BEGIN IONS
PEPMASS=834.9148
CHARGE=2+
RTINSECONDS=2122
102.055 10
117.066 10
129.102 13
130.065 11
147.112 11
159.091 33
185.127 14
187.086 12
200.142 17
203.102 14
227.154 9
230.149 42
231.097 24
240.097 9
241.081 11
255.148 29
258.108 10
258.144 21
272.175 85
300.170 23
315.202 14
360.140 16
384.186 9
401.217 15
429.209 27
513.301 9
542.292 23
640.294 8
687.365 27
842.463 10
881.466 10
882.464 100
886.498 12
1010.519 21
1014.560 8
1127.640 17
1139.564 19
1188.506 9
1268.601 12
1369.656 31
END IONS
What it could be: {"WITEEQPNSATNLR(+10)": "99%"}
Monoisotopic mass: 1667.8143 Da; Error: +0.5 ppm; Bond coverage: 7 of 13; From protein: Protein ELYS (AHCTF1, Q8WYP5); Location: 568-581; Organism: Homo sapiens; Neutral mass: 1667.815 Da; Order not shown by the fragments: W1-I2, P7-A10, T11-L13
Ion assignments: 102.055 imm. E, 159.091 imm. W, 185.127 y1, 203.102 internal-TE-CO, 231.097 internal-TE, 240.097 internal-EQ-H2O, 258.108 internal-EQ, 272.175 a2, 300.170 b2, 360.140 internal-TEE, 401.217 b3, 513.301 y4, 882.464 y8, 1010.519 y9, 1139.564 y10, 1268.601 y11, 1369.656 y12

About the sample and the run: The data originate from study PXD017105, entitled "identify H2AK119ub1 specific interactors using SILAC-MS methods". Sample source (organism): Homo sapiens. Experimental condition: strain: HEK293T; material: nuclear extract pull-down; extract: mononucleosome pull-down, in-gel digest; bait: H2AK119ub1 mononucleosome and unmodified H2A mononucleosome mixed. The sample was digested using trypsin. Run on Q Exactive, fragmented with HCD.